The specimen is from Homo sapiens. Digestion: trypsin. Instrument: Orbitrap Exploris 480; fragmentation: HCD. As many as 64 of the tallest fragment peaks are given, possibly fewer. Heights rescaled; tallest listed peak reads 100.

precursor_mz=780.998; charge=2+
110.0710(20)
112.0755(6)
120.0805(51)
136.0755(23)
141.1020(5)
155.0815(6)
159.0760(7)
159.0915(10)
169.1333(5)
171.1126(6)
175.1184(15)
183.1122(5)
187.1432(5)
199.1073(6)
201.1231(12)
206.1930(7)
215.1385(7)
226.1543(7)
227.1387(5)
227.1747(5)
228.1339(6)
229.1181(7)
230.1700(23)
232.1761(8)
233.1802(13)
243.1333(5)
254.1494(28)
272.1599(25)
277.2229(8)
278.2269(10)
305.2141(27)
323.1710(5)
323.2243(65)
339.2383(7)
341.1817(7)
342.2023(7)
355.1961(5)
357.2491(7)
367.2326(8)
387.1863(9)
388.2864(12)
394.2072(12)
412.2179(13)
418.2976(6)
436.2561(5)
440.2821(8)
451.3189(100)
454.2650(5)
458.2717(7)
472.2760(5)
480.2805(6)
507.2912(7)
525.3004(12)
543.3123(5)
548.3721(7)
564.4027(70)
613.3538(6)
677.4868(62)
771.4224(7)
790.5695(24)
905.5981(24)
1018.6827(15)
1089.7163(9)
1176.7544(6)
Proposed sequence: LGTLSALDILIK[TMTpro]
Reliability: 99%
PTMs: a TMTpro tag on K12 | Elemental formula: C66[13C]7H130N14[15N]2O20 | Monoisotopic mass: 1559.9823 Da | Share of listed intensity explained: 54% | Backbone bonds with an ion: 10 of 11 | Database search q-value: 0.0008 | Taxon: Homo sapiens | Precursor neutral mass: 1559.981 Da
Ions assigned:
m/z 159.0760: GT internal
m/z 171.1126: b2
m/z 183.1122: LS-H2O internal
m/z 187.1432: TL-CO internal
m/z 201.1231: LS internal
m/z 215.1385: TL internal
m/z 227.1747: IL internal
m/z 229.1181: LD internal
m/z 254.1494: b3-H2O
m/z 272.1599: b3
m/z 305.2141: tag ion
m/z 342.2023: LDI internal
m/z 367.2326: b4-H2O
m/z 387.1863: SALD internal
m/z 451.3189: y1
m/z 454.2650: b5-H2O
m/z 472.2760: b5
m/z 525.3004: b6-H2O
m/z 543.3123: b6
m/z 564.4027: y2
m/z 677.4868: y3
m/z 771.4224: b8
m/z 790.5695: y4
m/z 905.5981: y5
m/z 1018.6827: y6
m/z 1089.7163: y7
m/z 1176.7544: y8